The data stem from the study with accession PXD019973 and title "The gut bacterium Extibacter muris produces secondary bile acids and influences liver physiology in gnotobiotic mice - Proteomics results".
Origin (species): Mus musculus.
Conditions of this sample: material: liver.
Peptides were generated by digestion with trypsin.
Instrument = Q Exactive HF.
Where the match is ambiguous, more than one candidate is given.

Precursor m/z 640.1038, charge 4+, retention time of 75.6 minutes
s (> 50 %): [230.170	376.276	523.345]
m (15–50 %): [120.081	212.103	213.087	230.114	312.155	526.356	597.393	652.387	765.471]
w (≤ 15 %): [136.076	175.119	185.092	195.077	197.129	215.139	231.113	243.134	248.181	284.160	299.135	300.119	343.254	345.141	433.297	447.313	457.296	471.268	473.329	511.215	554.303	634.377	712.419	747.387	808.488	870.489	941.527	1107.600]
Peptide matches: {"TQDPAK[TMT6plex]APNSPDVLEIEFK[TMT6plex]": 0.90}
PTMs: a TMT 6/10/11-plex tag on K6 and a TMT 6/10/11-plex tag on K19
Formula: C109[13C]8H187N25[15N]2O36
Theoretical neutral mass: 2556.3841 Da
Precursor error: +0.8 ppm
Share of listed intensity explained: 82%
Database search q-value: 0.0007
Organism: Mus musculus
Measured neutral mass: 2556.386 Da
Order taken from the database: T1-Q2, P4-K6, P8-E15
Matched peaks: Imm-F (120.081) | internal-SP (185.092) | b2-H2O (212.103) | b2-NH3 (213.087) | internal-LE-CO (215.139) | b2 (230.114) | intact tag (230.170) | internal-LE (243.134) | internal-PNS (299.135) | internal-SPD (300.119) | internal-PDV (312.155) | b3 (345.141) | y1 (376.276) | b7^2 (471.268) | internal-PNSPD (511.215) | y2 (523.345) | internal-PAK[TMT6plex] (526.356) | internal-PAK[TMT6plex]A (597.393) | y3-H2O (634.377) | y3 (652.387) | y4 (765.471) | internal-PAK[TMT6plex]APN (808.488) | b6 (870.489) | b7 (941.527)